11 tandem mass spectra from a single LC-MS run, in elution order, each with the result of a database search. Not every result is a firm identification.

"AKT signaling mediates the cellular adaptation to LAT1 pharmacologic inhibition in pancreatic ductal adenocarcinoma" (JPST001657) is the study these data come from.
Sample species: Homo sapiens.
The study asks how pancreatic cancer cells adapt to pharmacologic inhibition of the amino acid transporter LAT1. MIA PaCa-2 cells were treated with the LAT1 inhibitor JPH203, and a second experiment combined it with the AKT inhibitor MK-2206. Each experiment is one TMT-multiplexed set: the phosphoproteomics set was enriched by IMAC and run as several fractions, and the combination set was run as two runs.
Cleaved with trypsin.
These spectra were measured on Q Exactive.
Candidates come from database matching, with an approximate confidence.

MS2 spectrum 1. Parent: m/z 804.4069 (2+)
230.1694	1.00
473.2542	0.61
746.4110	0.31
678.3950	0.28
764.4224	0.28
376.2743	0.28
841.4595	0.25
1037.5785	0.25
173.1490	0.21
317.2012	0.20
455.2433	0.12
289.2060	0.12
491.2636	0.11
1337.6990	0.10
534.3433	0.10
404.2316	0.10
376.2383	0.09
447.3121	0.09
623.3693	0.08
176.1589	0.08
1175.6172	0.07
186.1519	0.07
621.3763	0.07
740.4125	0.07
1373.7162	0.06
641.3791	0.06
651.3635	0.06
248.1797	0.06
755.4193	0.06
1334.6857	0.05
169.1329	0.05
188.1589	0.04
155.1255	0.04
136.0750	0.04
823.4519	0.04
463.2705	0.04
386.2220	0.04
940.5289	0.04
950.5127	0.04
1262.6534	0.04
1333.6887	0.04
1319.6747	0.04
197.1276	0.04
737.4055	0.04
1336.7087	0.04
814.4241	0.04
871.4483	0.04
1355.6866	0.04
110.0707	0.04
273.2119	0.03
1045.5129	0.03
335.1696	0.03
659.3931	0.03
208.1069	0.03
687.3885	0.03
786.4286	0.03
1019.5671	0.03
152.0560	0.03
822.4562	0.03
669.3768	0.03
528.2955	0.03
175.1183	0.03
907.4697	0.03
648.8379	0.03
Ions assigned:
ion	m/z
imm(Y)	136.0750
internal PV-CO	169.1329
internal PV	197.1276
whole tag	230.1694
a1	289.2060
b1	317.2012
a2	376.2383
y1	376.2743
b2-H2O	386.2220
b2	404.2316
y2	447.3121
b3-H3PO4	473.2542
y3	534.3433
y4	621.3763
b5-H3PO4	669.3768
y5	678.3950
prec-H3PO4²⁺	755.4193
y6-H2O	823.4519
y6	841.4595
y7	940.5289
y8-H2O	1019.5671
y8	1037.5785
Match: [TMT6plex]-SSS[Phospho]PVYGSSAK[TMT6plex]
Estimated confidence: 99%
Other candidates: none in contention
Specificity: one end was not made by the enzyme
Residues the ladder does not order: none

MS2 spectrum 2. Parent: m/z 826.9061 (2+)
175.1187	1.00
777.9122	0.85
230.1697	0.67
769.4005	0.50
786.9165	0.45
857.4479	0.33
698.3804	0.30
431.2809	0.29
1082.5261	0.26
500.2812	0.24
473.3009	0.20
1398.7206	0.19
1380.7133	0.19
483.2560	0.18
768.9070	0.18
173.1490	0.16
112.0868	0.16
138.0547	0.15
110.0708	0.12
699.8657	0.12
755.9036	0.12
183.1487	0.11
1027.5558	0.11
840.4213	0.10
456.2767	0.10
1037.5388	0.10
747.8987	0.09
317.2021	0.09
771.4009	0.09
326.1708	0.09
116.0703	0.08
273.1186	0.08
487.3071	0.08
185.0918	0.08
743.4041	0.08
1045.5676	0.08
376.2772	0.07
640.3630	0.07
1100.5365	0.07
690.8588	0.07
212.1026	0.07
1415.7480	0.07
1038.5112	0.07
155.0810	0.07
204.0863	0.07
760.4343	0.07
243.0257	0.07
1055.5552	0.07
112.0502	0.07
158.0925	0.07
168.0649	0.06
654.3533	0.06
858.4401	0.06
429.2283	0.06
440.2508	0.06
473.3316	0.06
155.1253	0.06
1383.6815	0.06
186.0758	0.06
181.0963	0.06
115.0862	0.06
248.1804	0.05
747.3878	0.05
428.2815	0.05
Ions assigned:
ion	m/z
imm(R-NH3)	112.0868
y1-NH3	158.0925
y1	175.1187
internal PS	185.0918
whole tag	230.1697
y2-NH3	273.1186
b1	317.2021
internal PLD	326.1708
b6-H3PO4²⁺	429.2283
b2-NH3	456.2767
b2	473.3009
y4-NH3	483.2560
y4	500.2812
b4-NH3	640.3630
b11-H3PO4²⁺	690.8588
y6	698.3804
b5-NH3	771.4009
prec-H3PO4²⁺	777.9122
b6-H3PO4	857.4479
b8-H3PO4	1055.5552
y10-H3PO4	1082.5261
b11-H3PO4	1380.7133
Match: [TMT6plex]-SRPSMS[Phospho]PTPLDR
Estimated confidence: 85%
Other candidates: something unlisted (confidence 15%)
Specificity: one end was not made by the enzyme
Residues the ladder does not order: P3-S6, P7-T8, P9-D11

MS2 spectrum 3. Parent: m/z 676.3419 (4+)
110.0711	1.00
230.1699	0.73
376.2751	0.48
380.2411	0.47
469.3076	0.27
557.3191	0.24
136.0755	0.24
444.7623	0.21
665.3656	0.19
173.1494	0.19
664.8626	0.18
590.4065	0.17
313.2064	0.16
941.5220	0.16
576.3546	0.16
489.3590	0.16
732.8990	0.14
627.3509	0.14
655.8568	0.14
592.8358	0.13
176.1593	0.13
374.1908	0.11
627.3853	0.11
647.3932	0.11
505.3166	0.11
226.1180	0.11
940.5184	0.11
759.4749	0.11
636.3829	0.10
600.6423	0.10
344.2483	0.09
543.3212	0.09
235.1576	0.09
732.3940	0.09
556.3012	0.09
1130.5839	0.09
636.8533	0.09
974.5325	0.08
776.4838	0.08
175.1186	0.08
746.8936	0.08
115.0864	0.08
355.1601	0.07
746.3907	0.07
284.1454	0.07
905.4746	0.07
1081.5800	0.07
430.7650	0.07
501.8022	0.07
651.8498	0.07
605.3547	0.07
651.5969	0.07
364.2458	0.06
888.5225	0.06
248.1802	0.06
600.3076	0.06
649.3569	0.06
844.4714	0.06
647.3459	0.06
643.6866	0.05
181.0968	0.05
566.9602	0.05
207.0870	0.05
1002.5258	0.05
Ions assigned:
ion	m/z
imm(H)	110.0711
imm(Y)	136.0755
internal PQ	226.1180
whole tag	230.1699
internal EPQ	355.1601
y1	376.2751
b3²⁺	380.2411
b4²⁺	444.7623
y2	489.3590
y8-H3PO4²⁺	556.3012
b6²⁺	557.3191
y3	590.4065
b7²⁺	592.8358
b8-H2O²⁺	627.3509
b9-H2O²⁺	655.8568
b9²⁺	664.8626
b9²⁺ M+1	665.3656
b10²⁺	746.3907
b10²⁺ M+1	746.8936
b3	759.4749
b4	888.5225
y7-H3PO4	974.5325
Match: [TMT6plex]-K[TMT6plex]GDEPQASGYHS[Phospho]EGETLK[TMT6plex] isolated at M+2
Estimated confidence: 95%
Other candidates: none in contention
Residues the ladder does not order: K1-D3, P5-Q6, S8-G9, H11-E15

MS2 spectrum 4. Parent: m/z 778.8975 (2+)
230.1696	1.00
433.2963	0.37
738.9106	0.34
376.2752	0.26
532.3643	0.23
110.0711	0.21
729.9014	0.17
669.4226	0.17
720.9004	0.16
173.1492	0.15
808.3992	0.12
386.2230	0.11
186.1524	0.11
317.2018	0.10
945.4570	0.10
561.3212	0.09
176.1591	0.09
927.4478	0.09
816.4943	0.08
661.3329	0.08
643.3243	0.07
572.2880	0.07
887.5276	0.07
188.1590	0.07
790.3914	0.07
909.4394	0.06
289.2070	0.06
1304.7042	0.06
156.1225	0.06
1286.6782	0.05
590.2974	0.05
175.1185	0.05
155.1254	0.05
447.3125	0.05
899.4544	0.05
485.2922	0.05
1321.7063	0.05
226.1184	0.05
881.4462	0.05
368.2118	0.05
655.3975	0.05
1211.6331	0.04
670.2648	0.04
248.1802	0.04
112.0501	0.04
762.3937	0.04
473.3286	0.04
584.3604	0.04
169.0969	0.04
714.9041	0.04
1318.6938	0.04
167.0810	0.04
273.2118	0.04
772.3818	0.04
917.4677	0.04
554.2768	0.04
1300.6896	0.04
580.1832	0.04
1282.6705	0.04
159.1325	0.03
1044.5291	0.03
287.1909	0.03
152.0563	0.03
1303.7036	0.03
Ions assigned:
ion	m/z
imm(H)	110.0711
whole tag	230.1696
a1	289.2070
b1	317.2018
y1	376.2752
b2-H3PO4	386.2230
y2	433.2963
y3	532.3643
b4-H3PO4	572.2880
b5-H3PO4	643.3243
y4	669.4226
b4	670.2648
prec-H3PO4²⁺	729.9014
b6-H3PO4	790.3914
y5	816.4943
y6	887.5276
b7-H3PO4	927.4478
Match: [TMT6plex]-SS[Phospho]GEAFHVGK[TMT6plex]
Estimated confidence: 98%
Other candidates: none in contention
Specificity: one end was not made by the enzyme
Residues the ladder does not order: S2-E4

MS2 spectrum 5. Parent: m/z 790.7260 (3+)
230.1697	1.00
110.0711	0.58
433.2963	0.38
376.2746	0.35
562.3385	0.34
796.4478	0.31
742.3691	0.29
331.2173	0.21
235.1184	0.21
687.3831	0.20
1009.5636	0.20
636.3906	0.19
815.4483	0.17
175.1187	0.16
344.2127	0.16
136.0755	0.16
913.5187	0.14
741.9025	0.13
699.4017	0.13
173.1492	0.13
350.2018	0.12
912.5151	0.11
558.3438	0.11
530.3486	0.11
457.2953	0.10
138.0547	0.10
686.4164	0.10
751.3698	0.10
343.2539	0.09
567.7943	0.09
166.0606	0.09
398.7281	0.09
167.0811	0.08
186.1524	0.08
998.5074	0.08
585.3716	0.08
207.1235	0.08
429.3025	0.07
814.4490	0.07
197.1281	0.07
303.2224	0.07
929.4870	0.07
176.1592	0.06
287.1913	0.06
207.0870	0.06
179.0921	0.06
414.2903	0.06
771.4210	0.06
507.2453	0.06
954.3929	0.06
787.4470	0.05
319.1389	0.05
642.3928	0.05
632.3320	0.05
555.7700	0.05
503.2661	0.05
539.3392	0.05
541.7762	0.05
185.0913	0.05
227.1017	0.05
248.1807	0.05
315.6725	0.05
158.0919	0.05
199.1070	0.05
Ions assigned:
ion	m/z
imm(H)	110.0711
imm(Y)	136.0755
internal PH-CO	207.1235
whole tag	230.1697
internal PH	235.1184
b1	344.2127
y4²⁺	350.2018
y1	376.2746
y5²⁺	398.7281
a2	429.3025
y2	433.2963
b2	457.2953
a3	530.3486
b3	558.3438
y3	562.3385
b4	687.3831
y4	699.4017
a5	787.4470
y5	796.4478
b5	815.4483
b6	929.4870
b7-H3PO4	998.5074
Match: [TMT6plex]-NLTEQNS[Phospho]YSNIPHEGK[TMT6plex] isolated at M+1
Estimated confidence: 40%
Other candidates: [TMT6plex]-NLTEQNSY[Phospho]SNIPHEGK[TMT6plex] isolated at M+1 (confidence 30%); [TMT6plex]-NLTEQNSYS[Phospho]NIPHEGK[TMT6plex] isolated at M+1 (confidence 25%)
The site of the modification is ambiguous.

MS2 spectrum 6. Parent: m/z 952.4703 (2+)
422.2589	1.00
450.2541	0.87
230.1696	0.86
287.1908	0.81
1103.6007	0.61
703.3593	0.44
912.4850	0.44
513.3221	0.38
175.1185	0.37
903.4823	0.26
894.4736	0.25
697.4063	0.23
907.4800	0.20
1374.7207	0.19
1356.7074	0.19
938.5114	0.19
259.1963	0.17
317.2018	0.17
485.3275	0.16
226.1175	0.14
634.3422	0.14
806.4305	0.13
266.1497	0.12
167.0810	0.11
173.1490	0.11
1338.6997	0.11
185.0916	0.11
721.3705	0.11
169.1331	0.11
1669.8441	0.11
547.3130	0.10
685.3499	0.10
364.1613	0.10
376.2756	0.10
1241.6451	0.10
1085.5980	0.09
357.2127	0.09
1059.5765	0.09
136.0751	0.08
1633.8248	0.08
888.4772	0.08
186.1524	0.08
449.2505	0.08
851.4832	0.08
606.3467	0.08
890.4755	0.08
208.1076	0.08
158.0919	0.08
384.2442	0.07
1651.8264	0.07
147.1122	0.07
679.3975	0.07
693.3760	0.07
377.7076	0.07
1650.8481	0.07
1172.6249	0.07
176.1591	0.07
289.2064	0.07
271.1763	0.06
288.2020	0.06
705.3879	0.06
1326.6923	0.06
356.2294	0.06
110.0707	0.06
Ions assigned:
ion	m/z
imm(Y)	136.0751
y1-NH3	158.0919
internal PS-H2O	167.0810
y1	175.1185
internal PS	185.0916
whole tag	230.1696
a1	259.1963
y2-NH3	271.1763
b1	287.1908
y2	288.2020
a2	422.2589
b2	450.2541
a4	606.3467
b4	634.3422
b5-H3PO4	703.3593
y7	705.3879
y8	806.4305
prec-H3PO4²⁺	903.4823
y9	907.4800
y11-H2O	1085.5980
y11	1103.6007
y14-H3PO4	1356.7074
Match: [TMT6plex]-GYPSS[Phospho]PVTTASGTTLR
Estimated confidence: 95%
Other candidates: none in contention
Specificity: one end was not made by the enzyme
Residues the ladder does not order: P3-S4, P6-V7, A10-T14

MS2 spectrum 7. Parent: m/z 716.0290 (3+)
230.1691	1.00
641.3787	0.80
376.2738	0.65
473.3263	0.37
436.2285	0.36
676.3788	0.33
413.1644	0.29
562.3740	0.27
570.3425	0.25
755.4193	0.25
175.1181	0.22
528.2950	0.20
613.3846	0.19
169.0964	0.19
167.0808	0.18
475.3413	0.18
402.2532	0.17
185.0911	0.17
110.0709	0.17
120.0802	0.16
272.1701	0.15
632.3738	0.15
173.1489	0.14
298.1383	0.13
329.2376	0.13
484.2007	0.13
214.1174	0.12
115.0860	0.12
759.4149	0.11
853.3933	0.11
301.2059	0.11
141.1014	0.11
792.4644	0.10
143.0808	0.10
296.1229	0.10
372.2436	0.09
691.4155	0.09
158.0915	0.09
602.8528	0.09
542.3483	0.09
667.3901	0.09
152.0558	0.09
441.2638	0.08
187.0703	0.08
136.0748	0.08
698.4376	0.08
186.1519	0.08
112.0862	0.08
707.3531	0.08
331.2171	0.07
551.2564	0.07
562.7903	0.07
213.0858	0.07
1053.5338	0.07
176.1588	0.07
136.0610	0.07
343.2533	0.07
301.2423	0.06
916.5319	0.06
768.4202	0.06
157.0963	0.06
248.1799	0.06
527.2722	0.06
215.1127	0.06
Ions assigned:
ion	m/z
whole tag	230.1691
b1	301.2059
b2	372.2436
y1	376.2738
b3-H3PO4	441.2638
y2	475.3413
b4-H3PO4	528.2950
y3	562.3740
b5-H3PO4	641.3787
y4	691.4155
b6-H3PO4	755.4193
y5	792.4644
b6	853.3933
Match: [TMT6plex]-AAS[Phospho]SLNLSN[Deamidated]GETESVK[TMT6plex]
Estimated confidence: 65%
Other candidates: [TMT6plex]-AAS[Phospho]SLNLSNGETESVK[TMT6plex] isolated at M+1 (confidence 15%); [TMT6plex]-AASS[Phospho]LNLSNGETESVK[TMT6plex] isolated at M+1 (confidence 10%)

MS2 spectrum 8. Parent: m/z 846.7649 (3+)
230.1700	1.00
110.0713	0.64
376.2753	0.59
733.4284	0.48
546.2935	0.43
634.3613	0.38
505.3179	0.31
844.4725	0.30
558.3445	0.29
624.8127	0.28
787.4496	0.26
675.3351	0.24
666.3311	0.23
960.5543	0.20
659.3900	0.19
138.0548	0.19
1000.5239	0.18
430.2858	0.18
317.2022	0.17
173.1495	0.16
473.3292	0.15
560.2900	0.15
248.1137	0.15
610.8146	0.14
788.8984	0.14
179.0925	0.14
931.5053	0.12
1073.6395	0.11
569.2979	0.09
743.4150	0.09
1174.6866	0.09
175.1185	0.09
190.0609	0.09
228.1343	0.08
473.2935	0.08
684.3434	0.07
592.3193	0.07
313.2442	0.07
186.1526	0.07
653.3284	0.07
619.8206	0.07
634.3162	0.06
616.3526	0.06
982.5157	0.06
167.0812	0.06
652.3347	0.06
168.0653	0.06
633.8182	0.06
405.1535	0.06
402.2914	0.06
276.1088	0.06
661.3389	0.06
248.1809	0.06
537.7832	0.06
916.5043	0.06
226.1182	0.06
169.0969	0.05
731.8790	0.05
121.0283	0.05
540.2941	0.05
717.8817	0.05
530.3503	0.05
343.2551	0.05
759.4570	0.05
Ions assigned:
ion	m/z
imm(H)	110.0713
internal LN	228.1343
whole tag	230.1700
b1	317.2022
y1	376.2753
a2	402.2914
b2	430.2858
y2	505.3179
a3	530.3503
b3	558.3445
b9-H3PO4²⁺	569.2979
y3-H2O	616.3526
b10-H3PO4²⁺	633.8182
b10-H3PO4²⁺ M+1	634.3162
y3	634.3613
b4	659.3900
b11-H3PO4²⁺	684.3434
y4	733.4284
a5	759.4570
b5	787.4496
b6	844.4725
b7	931.5053
y6	960.5543
b8-H3PO4	1000.5239
y7	1073.6395
y8	1174.6866
Match: [TMT6plex]-SLQTQGSS[Phospho]HETLNIVEEK[TMT6plex]
Estimated confidence: 95%
Other candidates: [TMT6plex]-SLQTQGS[Phospho]SHETLNIVEEK[TMT6plex] (confidence 5%)
The site of the modification is ambiguous.
Specificity: one end was not made by the enzyme
Residues the ladder does not order: S8-E10, N13-I14

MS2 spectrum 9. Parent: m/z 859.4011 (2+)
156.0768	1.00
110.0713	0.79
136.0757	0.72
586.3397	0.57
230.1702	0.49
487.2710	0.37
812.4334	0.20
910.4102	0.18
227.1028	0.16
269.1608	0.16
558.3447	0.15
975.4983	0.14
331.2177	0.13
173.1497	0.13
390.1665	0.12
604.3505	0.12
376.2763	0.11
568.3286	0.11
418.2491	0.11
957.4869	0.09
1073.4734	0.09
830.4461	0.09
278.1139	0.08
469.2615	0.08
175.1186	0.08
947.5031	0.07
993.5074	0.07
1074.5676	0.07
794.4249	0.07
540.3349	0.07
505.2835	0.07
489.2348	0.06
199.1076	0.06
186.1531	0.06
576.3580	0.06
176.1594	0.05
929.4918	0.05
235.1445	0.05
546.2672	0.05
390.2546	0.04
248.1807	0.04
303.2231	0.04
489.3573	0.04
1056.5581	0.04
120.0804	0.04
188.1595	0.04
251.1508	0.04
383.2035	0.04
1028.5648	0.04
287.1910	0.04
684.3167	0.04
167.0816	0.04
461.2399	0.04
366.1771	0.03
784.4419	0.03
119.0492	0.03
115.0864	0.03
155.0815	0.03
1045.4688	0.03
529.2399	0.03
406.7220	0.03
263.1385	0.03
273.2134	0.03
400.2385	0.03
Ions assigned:
ion	m/z
imm(H)	110.0713
imm(Y)	136.0757
y1	156.0768
internal PE-CO	199.1076
internal PE	227.1028
whole tag	230.1702
internal YV-CO	235.1445
y2-H2O	251.1508
internal YV	263.1385
y2	269.1608
internal YN	278.1139
a1	303.2231
b1	331.2177
y3-NH3	366.1771
y3	383.2035
internal PEY	390.1665
a2	390.2546
b2-H2O	400.2385
b2	418.2491
b3-H3PO4	487.2710
internal VPEY	489.2348
y4-NH3	529.2399
y4	546.2672
b4-H3PO4	586.3397
b4	684.3167
b6-H3PO4	812.4334
b6	910.4102
b7-H3PO4	975.4983
b7	1073.4734
b8-H3PO4	1074.5676
Match: [TMT6plex]-TSS[Phospho]VPEYVYNLH
Estimated confidence: 98%
Other candidates: none in contention
Specificity: one end was not made by the enzyme
Residues the ladder does not order: S3-V4, P5-E6

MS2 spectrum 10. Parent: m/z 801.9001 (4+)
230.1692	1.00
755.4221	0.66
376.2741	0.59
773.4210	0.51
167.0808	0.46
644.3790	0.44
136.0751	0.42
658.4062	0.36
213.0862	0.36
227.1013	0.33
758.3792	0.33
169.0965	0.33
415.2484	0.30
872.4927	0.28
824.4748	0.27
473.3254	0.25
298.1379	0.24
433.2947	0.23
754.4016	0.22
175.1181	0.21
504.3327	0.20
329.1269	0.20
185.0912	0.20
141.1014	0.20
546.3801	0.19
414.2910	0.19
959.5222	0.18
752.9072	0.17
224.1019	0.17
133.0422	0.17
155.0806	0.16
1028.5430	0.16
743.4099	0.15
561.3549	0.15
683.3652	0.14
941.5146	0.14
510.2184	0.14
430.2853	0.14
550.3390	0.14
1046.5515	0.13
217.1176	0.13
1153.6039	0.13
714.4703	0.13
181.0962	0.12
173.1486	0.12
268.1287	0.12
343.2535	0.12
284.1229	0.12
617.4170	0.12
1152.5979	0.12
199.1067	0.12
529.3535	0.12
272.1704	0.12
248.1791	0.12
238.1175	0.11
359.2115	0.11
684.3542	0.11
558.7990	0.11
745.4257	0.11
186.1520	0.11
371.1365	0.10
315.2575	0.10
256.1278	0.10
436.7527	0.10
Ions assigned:
ion	m/z
imm(C(cam))	133.0422
whole tag	230.1692
internal APD	284.1229
internal PEA	298.1379
a1	315.2575
internal PAC[Carbamidomethyl]	329.1269
b1	343.2535
y1	376.2741
b2	430.2853
y2	504.3327
internal PEAPD	510.2184
b3	529.3535
y3	561.3549
b4	644.3790
y4	658.4062
a5	745.4257
b5	773.4210
y6-H3PO4	824.4748
b6	872.4927
b7-H2O	941.5146
b7	959.5222
b8-H2O	1028.5430
b8	1046.5515
y9-H3PO4	1152.5979
y9-H3PO4 M+1	1153.6039
Match: [TMT6plex]-LSVDEVSSPSTPEAPDIPAC[Carbamidomethyl]PS[Phospho]PGQK[TMT6plex] isolated at M+1
Estimated confidence: 80%
Other candidates: [TMT6plex]-LSVDEVSSPST[Phospho]PEAPDIPAC[Carbamidomethyl]PSPGQK[TMT6plex] isolated at M+1 (confidence 10%)
The site of the modification is ambiguous.

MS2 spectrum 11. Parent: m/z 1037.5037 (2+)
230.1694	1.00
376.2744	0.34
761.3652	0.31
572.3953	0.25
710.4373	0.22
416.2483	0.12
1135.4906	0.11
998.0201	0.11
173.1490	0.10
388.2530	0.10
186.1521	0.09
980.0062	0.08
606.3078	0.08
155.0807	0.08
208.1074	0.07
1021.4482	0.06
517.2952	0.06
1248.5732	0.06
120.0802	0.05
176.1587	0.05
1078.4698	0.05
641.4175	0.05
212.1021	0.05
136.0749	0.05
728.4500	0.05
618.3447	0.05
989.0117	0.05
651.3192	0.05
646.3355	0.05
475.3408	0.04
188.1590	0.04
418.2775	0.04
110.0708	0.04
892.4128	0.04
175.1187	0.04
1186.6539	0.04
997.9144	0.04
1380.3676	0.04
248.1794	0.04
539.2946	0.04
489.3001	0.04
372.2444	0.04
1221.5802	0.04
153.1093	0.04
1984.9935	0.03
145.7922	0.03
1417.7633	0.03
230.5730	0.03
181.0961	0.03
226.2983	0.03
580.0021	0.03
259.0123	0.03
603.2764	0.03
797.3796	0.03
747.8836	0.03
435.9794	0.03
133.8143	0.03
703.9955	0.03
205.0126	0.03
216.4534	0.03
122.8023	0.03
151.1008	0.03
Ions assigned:
ion	m/z
whole tag	230.1694
y1	376.2744
a1	388.2530
b1	416.2483
y2	475.3408
a2	489.3001
b2	517.2952
y3	572.3953
a3	618.3447
y4-H3PO4	641.4175
b3	646.3355
y5-H3PO4	728.4500
b4	761.3652
b5	892.4128
b6	1021.4482
b7	1078.4698
b8	1135.4906
b9	1248.5732
Match: [TMT6plex]-WTEDMEGGISS[Phospho]PVK[TMT6plex]
Estimated confidence: 95%
Other candidates: none in contention
Specificity: one end was not made by the enzyme
Residues the ladder does not order: S10-S11